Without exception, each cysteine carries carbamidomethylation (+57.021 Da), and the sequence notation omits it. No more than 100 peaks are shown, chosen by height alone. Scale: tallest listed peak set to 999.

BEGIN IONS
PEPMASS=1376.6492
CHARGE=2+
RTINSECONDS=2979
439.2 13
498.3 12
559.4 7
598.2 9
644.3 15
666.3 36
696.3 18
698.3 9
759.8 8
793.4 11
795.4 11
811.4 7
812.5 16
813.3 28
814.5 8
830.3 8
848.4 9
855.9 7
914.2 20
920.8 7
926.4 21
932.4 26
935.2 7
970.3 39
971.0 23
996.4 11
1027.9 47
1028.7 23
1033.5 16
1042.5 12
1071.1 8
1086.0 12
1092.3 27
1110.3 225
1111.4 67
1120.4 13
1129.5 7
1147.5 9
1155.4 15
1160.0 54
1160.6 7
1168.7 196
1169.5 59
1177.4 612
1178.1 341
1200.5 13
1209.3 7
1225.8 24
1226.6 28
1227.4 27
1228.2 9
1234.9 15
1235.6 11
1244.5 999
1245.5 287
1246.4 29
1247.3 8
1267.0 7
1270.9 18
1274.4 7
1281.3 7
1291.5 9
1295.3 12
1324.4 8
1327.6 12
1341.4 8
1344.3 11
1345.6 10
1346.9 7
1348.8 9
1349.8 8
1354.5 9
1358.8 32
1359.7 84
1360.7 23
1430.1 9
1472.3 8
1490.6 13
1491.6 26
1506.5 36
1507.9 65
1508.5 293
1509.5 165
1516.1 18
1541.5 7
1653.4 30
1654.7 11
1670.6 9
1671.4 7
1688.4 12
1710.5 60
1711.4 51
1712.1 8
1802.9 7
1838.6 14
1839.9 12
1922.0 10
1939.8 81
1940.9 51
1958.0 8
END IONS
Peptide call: VLADPSDDTKGFFDPNTHENLTYR
Reliability: 99%
Elemental formula: C121H178N32O42 | Calculated monoisotopic mass: 2751.2776 Da | Precursor error: +2.3 ppm | Intensity explained: 65% | Cleavages seen: 10 of 23 | Species: Homo sapiens | Measured neutral mass: 2751.284 Da | Order not shown by the fragments: V1-D4, P5-D7, G11-F12, P15-T17, H18-E19, N20-R24
Explained peaks: y10+ at 1244.5, y20++ at 1177.4, b14+ at 1508.5, y10+ isotope at 1245.5, y20-H2O++ at 1168.7, b14+ isotope at 1509.5, y11+ at 1359.7, y16+ at 1939.8, y14+ at 1710.5, y14+ isotope at 1711.4, y16+ isotope at 1940.9, y17++ at 1027.9, y5+ at 666.3, y12+ at 1506.5, b8+ at 813.3, y10-NH3+ at 1227.4, y7+ at 932.4, b14-NH3+ at 1491.6, y21-H2O++ at 1225.8, y11+ isotope at 1360.7, b9+ at 914.2, y10-NH3+ isotope at 1228.2

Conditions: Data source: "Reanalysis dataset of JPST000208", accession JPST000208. Sample from Homo sapiens. Conditions of this sample: material: cultured cells; health: colorectal cancer; mixed cell lines: SW480 (non-metastatic) and SW620 (metastatic). The enzyme used for digestion was trypsin. Data acquired on LTQ Orbitrap Velos. Fragments were measured at unit resolution, so match them within 0.5 m/z.